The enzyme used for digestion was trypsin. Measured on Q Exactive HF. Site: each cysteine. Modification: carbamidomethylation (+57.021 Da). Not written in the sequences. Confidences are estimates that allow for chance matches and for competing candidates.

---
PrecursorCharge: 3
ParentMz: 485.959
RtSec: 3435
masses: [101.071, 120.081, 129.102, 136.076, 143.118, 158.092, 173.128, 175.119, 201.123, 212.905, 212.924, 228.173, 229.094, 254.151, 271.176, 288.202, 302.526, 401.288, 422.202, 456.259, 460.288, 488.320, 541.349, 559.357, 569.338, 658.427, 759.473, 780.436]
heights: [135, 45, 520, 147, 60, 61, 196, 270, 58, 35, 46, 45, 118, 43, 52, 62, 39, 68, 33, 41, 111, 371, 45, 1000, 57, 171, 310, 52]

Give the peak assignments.
y1 +R (175.12); y2 +L (288.20); y3 +L (401.29); y4 +S (488.32); y5 +A (559.36); y6 +V (658.43); y7 +T (759.47); b2 +VK (228.17); b4 +NN (456.26); b5 +L (569.34); y1-NH3 (158.09); y2-NH3 (271.18); y5-H2O (541.35); b7-H2O (780.44); TV-CO internal (173.13); TV internal (201.12); NN internal (229.09); imm. Q (101.07)

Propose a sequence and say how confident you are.
VKNNLQTVASLLR
How sure: 98%